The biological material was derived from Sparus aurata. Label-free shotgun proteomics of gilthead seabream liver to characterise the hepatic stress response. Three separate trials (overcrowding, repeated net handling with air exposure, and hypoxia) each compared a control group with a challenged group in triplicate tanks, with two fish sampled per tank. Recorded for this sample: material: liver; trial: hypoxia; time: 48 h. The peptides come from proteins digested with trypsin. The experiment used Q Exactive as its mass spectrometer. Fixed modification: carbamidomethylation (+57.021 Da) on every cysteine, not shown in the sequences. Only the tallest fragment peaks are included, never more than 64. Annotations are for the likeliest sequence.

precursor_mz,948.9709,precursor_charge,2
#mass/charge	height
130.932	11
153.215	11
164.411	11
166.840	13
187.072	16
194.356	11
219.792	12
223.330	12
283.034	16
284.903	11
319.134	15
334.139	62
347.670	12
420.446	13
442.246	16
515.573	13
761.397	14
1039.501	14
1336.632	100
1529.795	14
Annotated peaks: 761.397 y7, 1039.501 y9 +FM, 1336.632 y12 +PEA, 187.072 b2 +GE, 334.139 b3 +F
Proposed peptide: GEFVKPEAFMPFSTGPR
P(correct): 0.90
Mods: none | Chemical formula: C88H129N21O24S | Theoretical neutral mass: 1895.9240 Da | Cleavages seen: 5 of 16 | Precursor neutral mass: 1895.927 Da | Residues whose order the peaks leave open: G1-E2, V4-K5, P6-A8, F9-M10, P11-R17